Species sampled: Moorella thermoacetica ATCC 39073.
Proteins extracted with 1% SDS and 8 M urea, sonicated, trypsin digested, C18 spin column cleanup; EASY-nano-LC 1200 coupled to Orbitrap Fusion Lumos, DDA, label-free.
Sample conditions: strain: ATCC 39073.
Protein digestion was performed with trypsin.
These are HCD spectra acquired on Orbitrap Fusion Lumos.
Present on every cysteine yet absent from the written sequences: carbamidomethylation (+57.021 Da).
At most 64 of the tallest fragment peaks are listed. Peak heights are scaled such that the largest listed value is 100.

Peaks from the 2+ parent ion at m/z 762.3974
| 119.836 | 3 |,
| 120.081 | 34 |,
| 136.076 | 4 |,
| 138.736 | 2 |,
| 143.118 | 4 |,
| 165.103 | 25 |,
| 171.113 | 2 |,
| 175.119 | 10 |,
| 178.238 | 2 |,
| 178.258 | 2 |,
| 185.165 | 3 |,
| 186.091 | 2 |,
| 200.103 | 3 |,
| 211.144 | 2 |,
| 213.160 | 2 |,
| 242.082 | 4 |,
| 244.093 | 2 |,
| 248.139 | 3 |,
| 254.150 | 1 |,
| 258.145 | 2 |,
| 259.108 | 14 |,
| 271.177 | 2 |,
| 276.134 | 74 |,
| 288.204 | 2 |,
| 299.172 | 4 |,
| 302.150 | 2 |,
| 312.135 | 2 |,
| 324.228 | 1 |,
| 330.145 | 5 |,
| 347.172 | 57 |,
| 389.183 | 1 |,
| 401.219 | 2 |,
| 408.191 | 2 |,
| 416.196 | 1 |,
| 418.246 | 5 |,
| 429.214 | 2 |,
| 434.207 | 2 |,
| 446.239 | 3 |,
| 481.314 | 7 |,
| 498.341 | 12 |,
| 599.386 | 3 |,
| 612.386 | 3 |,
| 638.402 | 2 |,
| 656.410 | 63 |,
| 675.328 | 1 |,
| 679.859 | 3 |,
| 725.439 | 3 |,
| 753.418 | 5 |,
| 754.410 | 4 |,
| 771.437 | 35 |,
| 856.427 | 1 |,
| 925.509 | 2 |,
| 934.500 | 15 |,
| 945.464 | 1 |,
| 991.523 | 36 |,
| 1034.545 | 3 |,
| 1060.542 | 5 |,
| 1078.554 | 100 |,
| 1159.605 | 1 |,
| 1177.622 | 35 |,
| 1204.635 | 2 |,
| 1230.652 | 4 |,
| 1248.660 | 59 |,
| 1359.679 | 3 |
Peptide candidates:
1. FQAVSGYDGTPLLR (confidence 0.99)
Calculated mass: 1522.7780 Da
Precursor mass error: +1.5 ppm
Bonds covered: 11 of 13
Neutral mass: 1522.780 Da
Order taken from the database: F1-Q2, P11-L12
Matched peaks: immonium F (120.081), immonium Y (136.076), int. AV-CO (143.118), int. AV (171.113), y1+ (175.119), int. QA (200.103), int. PL (211.144), a2+ (248.139), int. AVS (258.145), b2-NH3+ (259.108), y2-NH3+ (271.177), b2+ (276.134), y2+ (288.204), int. QAV (299.172), int. PLL (324.228), b3-NH3+ (330.145), b3+ (347.172), a4+ (418.246), b4-NH3+ (429.214), b4+ (446.239), y4-NH3+ (481.314), y4+ (498.341), y5+ (599.386), y6-H2O+ (638.402), y6+ (656.410), y13-H2O++ (679.859), y7-NH3+ (754.410), y7+ (771.437), y8+ (934.500), y9+ (991.523), y10-H2O+ (1060.542), y10+ (1078.554), y11-H2O+ (1159.605), y11+ (1177.622), y12-H2O+ (1230.652), y12+ (1248.660)